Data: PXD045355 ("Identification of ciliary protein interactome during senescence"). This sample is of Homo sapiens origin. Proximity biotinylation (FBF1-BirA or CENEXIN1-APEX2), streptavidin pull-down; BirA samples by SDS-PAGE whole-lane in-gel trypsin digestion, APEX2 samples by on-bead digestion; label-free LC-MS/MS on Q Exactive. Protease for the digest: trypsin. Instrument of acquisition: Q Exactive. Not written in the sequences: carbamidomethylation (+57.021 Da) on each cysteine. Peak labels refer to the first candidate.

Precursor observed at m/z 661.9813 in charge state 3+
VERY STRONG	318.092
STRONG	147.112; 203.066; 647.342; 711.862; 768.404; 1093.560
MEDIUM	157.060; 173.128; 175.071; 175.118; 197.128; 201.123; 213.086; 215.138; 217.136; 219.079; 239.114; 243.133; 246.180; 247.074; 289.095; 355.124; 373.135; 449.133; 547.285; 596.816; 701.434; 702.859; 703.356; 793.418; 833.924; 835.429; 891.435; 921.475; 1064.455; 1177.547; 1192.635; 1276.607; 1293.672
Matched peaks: 147.112 [y1], 246.180 [y2], 701.434 [y6], 1093.560 [y9], 547.285 [y9 2+], 1192.635 [y10], 596.816 [y10 2+], 1293.672 [y11], 647.342 [y11 2+], 711.862 [y12 2+], 768.404 [y13 2+], 833.924 [y14 2+], 891.435 [y15 2+], 203.066 [b2], 318.092 [b3], 449.133 [b4], 702.859 [y12-H2O 2+], 703.356 [y12-NH3 2+], 175.071 [a2], 173.128 [internal TV-CO], 201.123 [internal TV], 215.138 [internal IE-CO], 219.079 [internal DM-CO], 243.133 [internal IE], 247.074 [internal DM]
Call: SDDMIETVYNDRGEIVK (0.99)
Chemical formula: C83H134N22O32S
Explained intensity: 76%
Bonds covered: 10 of 16
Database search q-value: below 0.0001
Species: Homo sapiens
Precursor neutral mass: 1982.922 Da
Stretches of unproven order: S1-D2, Y9-D11, R12-I15